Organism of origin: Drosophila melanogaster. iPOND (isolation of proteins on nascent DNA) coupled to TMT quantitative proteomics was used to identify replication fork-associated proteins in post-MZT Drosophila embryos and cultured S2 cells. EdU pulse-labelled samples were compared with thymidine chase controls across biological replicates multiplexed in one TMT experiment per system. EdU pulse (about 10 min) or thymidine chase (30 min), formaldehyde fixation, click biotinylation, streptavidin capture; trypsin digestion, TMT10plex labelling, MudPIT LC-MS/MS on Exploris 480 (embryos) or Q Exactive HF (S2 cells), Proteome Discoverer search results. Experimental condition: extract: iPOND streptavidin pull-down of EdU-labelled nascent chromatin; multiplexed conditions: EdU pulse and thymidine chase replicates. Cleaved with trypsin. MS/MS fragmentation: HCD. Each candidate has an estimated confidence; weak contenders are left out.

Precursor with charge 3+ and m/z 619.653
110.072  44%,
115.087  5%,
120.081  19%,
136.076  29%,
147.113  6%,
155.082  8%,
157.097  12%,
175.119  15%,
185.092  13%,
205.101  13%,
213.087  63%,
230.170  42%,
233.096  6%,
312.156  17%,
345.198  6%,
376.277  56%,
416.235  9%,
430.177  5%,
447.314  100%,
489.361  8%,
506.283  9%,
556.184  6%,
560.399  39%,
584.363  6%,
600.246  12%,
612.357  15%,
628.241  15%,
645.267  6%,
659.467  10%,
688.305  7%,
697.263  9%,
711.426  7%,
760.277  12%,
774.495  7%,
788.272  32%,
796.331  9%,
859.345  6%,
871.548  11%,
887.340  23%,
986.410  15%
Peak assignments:
- 376.277: y1
- 447.314: y2
- 560.399: y3
- 659.467: y4
- 774.495: y5
- 871.548: y6
- 233.096: b2
- 628.241: b5
- 788.272: b6
- 887.340: b7
- 986.410: b8
- 205.101: a2
- 600.246: a5
- 760.277: a6
- 859.345: a7
- 185.092: internal PD-28
- 213.087: internal PD
- 312.156: internal VPD
- 556.184: internal EEHC[Carbamidomethyl]
- 110.072: H immonium
- 230.170: tag ion
Best hit: TMEEHC[Carbamidomethyl]VVPDVIAK[TMT6plex]
Confidence: 99%
Modifications: carbamidomethylation on C6 and a TMT 6/10/11-plex tag on K14
Monoisotopic mass: 1855.9375 Da
Protein match: GH25425p (Dmel\CG6180, Q9VK60)
Stretches of unproven order: T1-M2, E3-H5